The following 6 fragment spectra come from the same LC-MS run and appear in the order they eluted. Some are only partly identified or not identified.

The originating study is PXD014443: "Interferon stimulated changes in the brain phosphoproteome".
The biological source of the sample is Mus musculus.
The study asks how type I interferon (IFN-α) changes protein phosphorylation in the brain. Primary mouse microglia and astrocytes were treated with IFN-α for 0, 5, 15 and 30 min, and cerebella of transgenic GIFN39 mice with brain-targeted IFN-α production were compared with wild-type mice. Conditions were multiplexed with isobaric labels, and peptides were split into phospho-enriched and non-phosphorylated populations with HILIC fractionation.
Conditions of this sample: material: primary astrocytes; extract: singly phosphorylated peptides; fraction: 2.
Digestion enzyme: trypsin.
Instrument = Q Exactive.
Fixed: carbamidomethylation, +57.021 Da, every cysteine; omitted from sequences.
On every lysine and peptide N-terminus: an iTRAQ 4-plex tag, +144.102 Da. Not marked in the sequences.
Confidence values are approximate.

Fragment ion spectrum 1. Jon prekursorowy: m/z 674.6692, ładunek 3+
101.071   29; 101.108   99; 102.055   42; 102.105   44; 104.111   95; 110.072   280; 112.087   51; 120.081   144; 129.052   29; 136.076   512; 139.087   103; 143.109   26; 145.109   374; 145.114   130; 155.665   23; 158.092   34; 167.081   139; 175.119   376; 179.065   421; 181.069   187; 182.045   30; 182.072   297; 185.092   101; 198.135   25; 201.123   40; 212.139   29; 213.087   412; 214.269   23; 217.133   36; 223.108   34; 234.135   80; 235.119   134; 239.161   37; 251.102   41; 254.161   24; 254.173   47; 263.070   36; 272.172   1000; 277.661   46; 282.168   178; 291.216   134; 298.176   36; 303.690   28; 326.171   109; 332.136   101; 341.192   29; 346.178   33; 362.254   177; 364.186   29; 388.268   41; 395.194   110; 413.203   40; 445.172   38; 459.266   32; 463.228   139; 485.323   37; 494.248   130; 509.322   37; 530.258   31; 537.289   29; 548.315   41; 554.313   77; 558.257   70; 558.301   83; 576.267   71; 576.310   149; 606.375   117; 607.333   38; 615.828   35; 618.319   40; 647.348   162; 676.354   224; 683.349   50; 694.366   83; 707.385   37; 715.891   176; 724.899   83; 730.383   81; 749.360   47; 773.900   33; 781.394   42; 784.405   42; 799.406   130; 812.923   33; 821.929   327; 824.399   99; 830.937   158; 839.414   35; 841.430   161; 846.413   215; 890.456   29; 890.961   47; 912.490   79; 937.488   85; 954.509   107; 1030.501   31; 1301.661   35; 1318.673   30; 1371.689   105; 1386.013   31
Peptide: HPDISYILGTEGRS[Phospho]PR
Est. probability: 99%
Assignments: 102.055 = immonium E, 110.072 = immonium H, 112.087 = immonium R-NH3, 136.076 = immonium Y, 145.109 = cleaved tag, 158.092 = y1-NH3, 175.119 = y1, 254.161 = y2-H2O, 254.173 = a1, 272.172 = y2, 277.661 = y5-H3PO4++, 282.168 = b1, 326.171 = internal PDI, 341.192 = y3-H3PO4, 346.178 = internal ISY-H2O, 364.186 = internal ISY, 413.203 = internal PDIS, 494.248 = b3, 554.313 = y5-H3PO4, 576.267 = internal PDISY, 607.333 = b4, 615.828 = y11-H3PO4++, 676.354 = b5-H2O, 694.366 = b5, 715.891 = y13-H3PO4++, 784.405 = y7-H3PO4, 821.929 = y15-H3PO4++, 839.414 = b6-H2O, 841.430 = y8-H3PO4, 954.509 = y9-H3PO4

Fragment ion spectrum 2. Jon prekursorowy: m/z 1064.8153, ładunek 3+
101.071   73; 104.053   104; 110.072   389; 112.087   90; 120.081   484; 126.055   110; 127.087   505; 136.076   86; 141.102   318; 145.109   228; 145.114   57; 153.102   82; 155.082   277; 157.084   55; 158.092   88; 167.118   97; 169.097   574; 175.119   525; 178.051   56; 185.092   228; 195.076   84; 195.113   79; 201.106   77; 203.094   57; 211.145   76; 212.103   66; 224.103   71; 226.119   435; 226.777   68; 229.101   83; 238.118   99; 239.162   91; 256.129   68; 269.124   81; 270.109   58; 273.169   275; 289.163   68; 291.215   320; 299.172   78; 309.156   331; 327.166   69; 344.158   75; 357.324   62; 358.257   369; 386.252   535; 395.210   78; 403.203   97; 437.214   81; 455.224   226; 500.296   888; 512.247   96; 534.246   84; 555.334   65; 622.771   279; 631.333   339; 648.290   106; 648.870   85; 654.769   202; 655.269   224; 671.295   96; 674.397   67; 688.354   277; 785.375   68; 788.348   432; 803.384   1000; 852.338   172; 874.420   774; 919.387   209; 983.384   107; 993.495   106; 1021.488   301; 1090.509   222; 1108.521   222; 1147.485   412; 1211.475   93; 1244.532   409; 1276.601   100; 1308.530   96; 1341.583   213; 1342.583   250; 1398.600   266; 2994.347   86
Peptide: GAINMGDAFSPAPAGTQGPPPMMGM[Oxidation]NMNNR
Est. probability: 95%
Assignments: 101.071 = immonium Q, 104.053 = immonium M, 112.087 = immonium R-NH3, 120.081 = immonium F, 127.087 = internal GP-CO, 141.102 = internal PA-CO, 145.109 = cleaved tag, 155.082 = internal GP, 158.092 = y1-NH3, 167.118 = internal PP-CO, 169.097 = internal PA, 175.119 = y1, 185.092 = internal SP, 195.113 = internal PP, 201.106 = internal PM-CO, 226.119 = internal PAG, 229.101 = internal PM, 238.118 = internal SPA-H2O, 256.129 = internal SPA, 273.169 = b2, 289.163 = y2, 299.172 = internal AIN, 327.166 = internal PAGT, 344.158 = internal GTQG, 358.257 = a3, 386.252 = b3, 403.203 = y3, 455.224 = internal PAGTQ, 500.296 = b4, 512.247 = internal PAGTQG, 534.246 = y4, 622.771 = y11-CH4SO++, 631.333 = b5, 648.290 = y5, 654.769 = y11++, 655.269 = y11++ isotope, 688.354 = b6, 785.375 = b7-H2O, 788.348 = y7-CH4SO, 803.384 = b7, 852.338 = y7, 874.420 = b8, 919.387 = y8-CH4SO, 983.384 = y8, 993.495 = a9, 1021.488 = b9, 1090.509 = b10-H2O, 1108.521 = b10, 1147.485 = y10-CH4SO, 1211.475 = y10, 1244.532 = y24-NH3++, 1276.601 = b12, 1308.530 = y11, 1341.583 = y12-CH4SO, 1342.583 = y12-CH4SO isotope, 1398.600 = y13-CH4SO

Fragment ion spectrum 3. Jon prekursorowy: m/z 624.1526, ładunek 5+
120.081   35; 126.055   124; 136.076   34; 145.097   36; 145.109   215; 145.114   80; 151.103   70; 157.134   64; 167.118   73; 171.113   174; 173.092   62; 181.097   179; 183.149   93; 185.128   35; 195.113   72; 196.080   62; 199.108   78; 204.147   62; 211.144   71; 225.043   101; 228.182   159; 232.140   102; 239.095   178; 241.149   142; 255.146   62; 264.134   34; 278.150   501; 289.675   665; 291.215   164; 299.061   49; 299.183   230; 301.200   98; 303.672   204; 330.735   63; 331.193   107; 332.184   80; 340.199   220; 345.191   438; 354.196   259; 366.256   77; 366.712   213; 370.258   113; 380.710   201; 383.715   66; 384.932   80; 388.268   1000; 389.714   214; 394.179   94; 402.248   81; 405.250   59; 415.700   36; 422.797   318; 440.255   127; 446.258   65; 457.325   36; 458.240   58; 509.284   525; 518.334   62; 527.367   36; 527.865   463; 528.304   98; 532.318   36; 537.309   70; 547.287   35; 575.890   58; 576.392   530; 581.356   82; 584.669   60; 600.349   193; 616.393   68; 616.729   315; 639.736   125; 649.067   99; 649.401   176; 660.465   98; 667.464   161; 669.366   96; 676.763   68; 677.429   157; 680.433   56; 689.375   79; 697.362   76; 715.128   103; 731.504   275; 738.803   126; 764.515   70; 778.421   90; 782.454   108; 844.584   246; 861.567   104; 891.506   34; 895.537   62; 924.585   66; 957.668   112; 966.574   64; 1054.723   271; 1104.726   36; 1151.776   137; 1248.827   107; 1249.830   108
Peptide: SPPT[Phospho]PTALLS[Phospho]PTKEPPPLLAKPK
Est. probability: 95%
Assignments: 145.109 = cleaved tag, 204.147 = a1, 232.140 = b1, 291.215 = y1, 301.200 = a2, 330.735 = y3++, 366.256 = y4++, 370.258 = y2-H2O, 388.268 = y2, 405.250 = internal PPPL, 422.797 = y5++, 457.325 = internal LAK, 509.284 = b4-H3PO4, 518.334 = internal PPPLL, 527.865 = y7++, 576.392 = y8++, 600.349 = internal PTKE, 616.729 = y13+++, 660.465 = y3, 667.464 = internal PLLAK, 680.433 = y10-H2O++, 731.504 = y4, 764.515 = internal PPLLAK, 778.421 = b7-H3PO4, 844.584 = y5, 891.506 = b8-H3PO4, 924.585 = y13++, 957.668 = y6, 1054.723 = y7, 1151.776 = y8, 1248.827 = y9, 1249.830 = y9 isotope

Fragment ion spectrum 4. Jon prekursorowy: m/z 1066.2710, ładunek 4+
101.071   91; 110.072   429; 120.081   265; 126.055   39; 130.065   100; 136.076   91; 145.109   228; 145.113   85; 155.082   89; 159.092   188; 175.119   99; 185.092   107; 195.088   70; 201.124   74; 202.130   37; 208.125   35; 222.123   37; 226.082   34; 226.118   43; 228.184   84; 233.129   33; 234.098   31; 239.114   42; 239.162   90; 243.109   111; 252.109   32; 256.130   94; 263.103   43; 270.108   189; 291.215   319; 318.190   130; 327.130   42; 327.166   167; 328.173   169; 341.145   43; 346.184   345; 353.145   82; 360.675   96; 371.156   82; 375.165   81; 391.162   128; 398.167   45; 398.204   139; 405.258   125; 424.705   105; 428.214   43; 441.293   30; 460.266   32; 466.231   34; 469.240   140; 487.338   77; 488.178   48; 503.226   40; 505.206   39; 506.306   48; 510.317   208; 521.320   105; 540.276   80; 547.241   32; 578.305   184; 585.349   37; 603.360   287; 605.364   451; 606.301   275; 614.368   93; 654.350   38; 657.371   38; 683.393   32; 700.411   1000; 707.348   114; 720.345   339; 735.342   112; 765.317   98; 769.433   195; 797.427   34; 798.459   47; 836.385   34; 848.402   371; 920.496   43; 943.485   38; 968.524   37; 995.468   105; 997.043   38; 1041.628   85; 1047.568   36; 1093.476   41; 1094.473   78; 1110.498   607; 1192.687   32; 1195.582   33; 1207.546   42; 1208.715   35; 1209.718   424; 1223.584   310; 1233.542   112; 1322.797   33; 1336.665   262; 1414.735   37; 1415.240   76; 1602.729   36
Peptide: GGSPYNQFDIIPGDTLGGHTGPAGDSWLPAKS[Phospho]PPTNK
Est. probability: 90%
Assignments: 101.071 = immonium Q, 110.072 = immonium H, 120.081 = immonium F, 136.076 = immonium Y, 145.109 = cleaved tag, 155.082 = internal PG, 159.092 = immonium W, 185.092 = internal SP, 195.088 = internal GH, 202.130 = b1, 226.118 = internal GPA, 239.114 = internal HT, 243.109 = internal NQ, 252.109 = internal GGH, 256.130 = internal TGP, 263.103 = internal FD, 270.108 = internal PGD, 291.215 = y1, 318.190 = a3, 327.166 = internal TGPA, 328.173 = b3-H2O, 341.145 = internal PAGD, 346.184 = b3, 371.156 = internal PGDT, 375.165 = internal PYN, 391.162 = internal QFD, 405.258 = y2, 441.293 = internal PAK, 503.226 = internal PYNQ, 505.206 = internal NQFD, 506.306 = y3, 521.320 = y7-H3PO4++, 578.305 = a5, 585.349 = y4-H2O, 603.360 = y4, 605.364 = y9-H3PO4++, 606.301 = b5, 654.350 = y9++, 700.411 = y5, 720.345 = b6, 765.317 = internal PYNQFD, 769.433 = y6-H3PO4, 798.459 = y12-H3PO4++, 848.402 = b7, 968.524 = y16-H3PO4++, 995.468 = b8, 997.043 = y17-H3PO4++, 1041.628 = y7-H3PO4, 1047.568 = y18-H3PO4++, 1093.476 = b9-NH3, 1110.498 = b9, 1195.582 = a10, 1209.718 = y9-H3PO4, 1223.584 = b10, 1322.797 = y10-H3PO4, 1336.665 = b11, 1414.735 = y26-H3PO4++, 1415.240 = y26-H3PO4++ isotope

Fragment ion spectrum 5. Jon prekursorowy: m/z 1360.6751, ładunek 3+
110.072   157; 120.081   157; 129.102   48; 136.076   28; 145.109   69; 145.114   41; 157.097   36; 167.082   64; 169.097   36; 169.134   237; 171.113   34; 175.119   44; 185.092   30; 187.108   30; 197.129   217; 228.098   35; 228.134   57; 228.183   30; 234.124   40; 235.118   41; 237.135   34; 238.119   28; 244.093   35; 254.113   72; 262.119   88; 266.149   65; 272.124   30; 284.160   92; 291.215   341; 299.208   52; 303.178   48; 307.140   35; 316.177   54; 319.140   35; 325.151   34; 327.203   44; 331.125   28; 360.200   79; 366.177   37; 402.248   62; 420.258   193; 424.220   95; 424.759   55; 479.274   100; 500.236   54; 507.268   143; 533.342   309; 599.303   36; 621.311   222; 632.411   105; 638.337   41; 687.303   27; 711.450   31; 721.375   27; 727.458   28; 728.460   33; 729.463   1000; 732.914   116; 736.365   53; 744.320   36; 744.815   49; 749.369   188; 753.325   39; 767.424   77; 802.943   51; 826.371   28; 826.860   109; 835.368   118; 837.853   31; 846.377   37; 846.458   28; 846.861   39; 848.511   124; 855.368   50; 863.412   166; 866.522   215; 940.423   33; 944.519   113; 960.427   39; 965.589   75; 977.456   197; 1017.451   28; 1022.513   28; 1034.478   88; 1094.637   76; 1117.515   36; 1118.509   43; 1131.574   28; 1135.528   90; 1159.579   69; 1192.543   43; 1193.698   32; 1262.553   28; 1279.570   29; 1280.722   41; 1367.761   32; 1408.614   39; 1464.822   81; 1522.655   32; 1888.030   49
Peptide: GTGFNQNNGTGSENFGLGVVPVSAS[Phospho]PSSVEVHPVLEK
Est. probability: 98%
Assignments: 110.072 = immonium H, 120.081 = immonium F, 129.102 = internal GV-CO, 145.109 = cleaved tag, 157.097 = internal GV, 167.082 = internal PS-H2O, 169.097 = internal VS-H2O, 169.134 = internal VP-CO, 171.113 = internal GL, 185.092 = internal PS, 187.108 = internal VS, 197.129 = internal VP, 228.134 = internal GLG, 234.124 = internal FN-CO, 235.118 = internal HP, 237.135 = internal VH, 244.093 = internal EN, 254.113 = internal PSS-H2O, 262.119 = internal FN, 266.149 = internal PVS-H2O, 272.124 = internal PSS, 284.160 = internal PVS, 291.215 = y1, 303.178 = b2, 319.140 = internal GFN, 327.203 = internal GLGV, 331.125 = internal SEN, 360.200 = b3, 366.177 = internal EVH, 402.248 = y2-H2O, 420.258 = y2, 424.759 = y6-H2O++, 479.274 = a4, 500.236 = internal PSSVE, 507.268 = b4, 533.342 = y3, 599.303 = internal PSSVEV, 621.311 = b5, 632.411 = y4, 711.450 = y5-H2O, 721.375 = a6, 729.463 = y5, 732.914 = y12++, 749.369 = b6, 767.424 = y13-H3PO4++, 802.943 = y14-H3PO4++, 846.458 = y15-H3PO4++, 848.511 = y6-H2O, 863.412 = b7, 866.522 = y6, 944.519 = y17-H3PO4++, 960.427 = b8-NH3, 965.589 = y7, 977.456 = b8, 1017.451 = b9-NH3, 1034.478 = b9, 1094.637 = y8, 1117.515 = b10-H2O, 1118.509 = b10-NH3, 1135.528 = b10, 1192.543 = b11, 1193.698 = y9, 1262.553 = b12-NH3, 1279.570 = b12, 1280.722 = y10, 1367.761 = y11, 1408.614 = b13, 1464.822 = y12, 1522.655 = b14, 1888.030 = y17-H3PO4

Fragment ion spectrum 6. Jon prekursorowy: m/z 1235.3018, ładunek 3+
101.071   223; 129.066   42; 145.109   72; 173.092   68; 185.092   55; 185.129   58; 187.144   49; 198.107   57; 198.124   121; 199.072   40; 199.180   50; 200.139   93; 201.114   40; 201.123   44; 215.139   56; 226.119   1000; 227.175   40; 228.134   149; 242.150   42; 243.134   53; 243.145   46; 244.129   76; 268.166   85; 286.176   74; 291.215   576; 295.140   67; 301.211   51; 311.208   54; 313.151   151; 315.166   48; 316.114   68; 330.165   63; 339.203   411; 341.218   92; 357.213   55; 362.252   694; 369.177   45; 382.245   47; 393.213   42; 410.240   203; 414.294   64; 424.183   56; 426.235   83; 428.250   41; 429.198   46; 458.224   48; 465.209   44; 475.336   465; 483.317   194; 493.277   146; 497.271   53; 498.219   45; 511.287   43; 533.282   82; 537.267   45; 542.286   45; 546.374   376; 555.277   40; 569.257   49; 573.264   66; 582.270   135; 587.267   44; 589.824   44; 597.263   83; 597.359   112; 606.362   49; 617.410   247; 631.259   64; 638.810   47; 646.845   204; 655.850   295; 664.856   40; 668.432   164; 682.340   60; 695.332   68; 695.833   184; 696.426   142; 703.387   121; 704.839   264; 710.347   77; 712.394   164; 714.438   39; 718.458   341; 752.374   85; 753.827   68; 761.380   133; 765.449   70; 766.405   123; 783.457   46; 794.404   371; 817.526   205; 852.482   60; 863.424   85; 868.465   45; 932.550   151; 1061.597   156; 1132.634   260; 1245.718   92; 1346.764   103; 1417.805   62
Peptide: RLS[Phospho]NVSSSGS[Phospho]INLLESPQLATLAEDVTAALAK
Est. probability: 35%
Also possible: RLS[Phospho]NVSSS[Phospho]GSINLLESPQLATLAEDVTAALAK (confidence 30%); RLS[Phospho]NVSS[Phospho]SGSINLLESPQLATLAEDVTAALAK (confidence 25%)
Too few site-determining ions to place the modification firmly.
Assignments under the best match: 101.071 = immonium Q, 145.109 = cleaved tag, 173.092 = internal AT, 185.092 = internal SP, 185.129 = internal LA, 187.144 = internal TL-CO, 198.124 = internal PQ-CO, 199.180 = internal LL-CO, 200.139 = internal IN-CO, 201.123 = internal VT, 215.139 = internal TL, 226.119 = internal PQ, 227.175 = internal LL, 228.134 = internal IN, 242.150 = internal QL, 243.134 = internal LE, 244.129 = internal TAA, 268.166 = internal LAT-H2O, 286.176 = internal LAT, 291.215 = y1, 295.140 = internal SPQ-H2O, 301.211 = b1, 313.151 = internal SPQ, 316.114 = internal AED, 330.165 = internal LES, 339.203 = internal PQL, 341.218 = internal INL, 357.213 = internal ATLA, 362.252 = y2, 410.240 = internal PQLA, 414.294 = b2, 426.235 = internal SPQL, 429.198 = internal LAED, 475.336 = y3, 483.317 = b3-H3PO4, 511.287 = internal PQLAT, 546.374 = y4, 597.359 = b4-H3PO4, 617.410 = y5, 631.259 = b10-H2O++, 695.332 = b4, 696.426 = b5-H3PO4, 704.839 = b12-H3PO4++, 718.458 = y6, 753.827 = b12++, 761.380 = b13-H3PO4++, 766.405 = a5, 783.457 = b6-H3PO4, 794.404 = b5, 817.526 = y7, 863.424 = b6-H2O, 932.550 = y8, 1061.597 = y9, 1132.634 = y10, 1245.718 = y11, 1346.764 = y12, 1417.805 = y13